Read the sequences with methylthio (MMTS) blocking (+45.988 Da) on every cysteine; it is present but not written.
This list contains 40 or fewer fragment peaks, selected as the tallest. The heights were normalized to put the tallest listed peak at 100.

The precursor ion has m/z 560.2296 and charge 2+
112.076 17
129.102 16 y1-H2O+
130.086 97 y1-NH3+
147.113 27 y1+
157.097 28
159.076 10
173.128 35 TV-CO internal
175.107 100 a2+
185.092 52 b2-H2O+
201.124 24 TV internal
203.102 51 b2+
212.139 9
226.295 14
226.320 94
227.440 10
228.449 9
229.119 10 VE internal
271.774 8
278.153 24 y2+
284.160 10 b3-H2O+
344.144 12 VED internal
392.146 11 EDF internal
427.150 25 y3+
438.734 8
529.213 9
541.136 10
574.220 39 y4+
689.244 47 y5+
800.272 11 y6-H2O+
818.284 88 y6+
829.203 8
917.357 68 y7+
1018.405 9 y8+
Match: TTVEDFCMK (99%)
Modified residues: only the fixed ones
Calculated mass: 1118.4446 Da
Share of listed intensity explained: 76%
Protein match: Developmentally-regulated GTP-binding protein 1 (DRG1, Q9Y295)
Location: 316-324
Species: Homo sapiens
Measured neutral mass: 1118.445 Da
Order taken from the database: none

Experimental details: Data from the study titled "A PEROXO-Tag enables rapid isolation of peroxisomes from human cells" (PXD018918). This sample is of Homo sapiens origin. Sample details: strain: HEK293T; material: whole-cell lysate; extract: none (whole-cell digest); pool: Control-PEROXO and HA-PEROXO cells combined, high pH fractionated. Enzyme: trypsin. These spectra were measured on Q Exactive HF-X.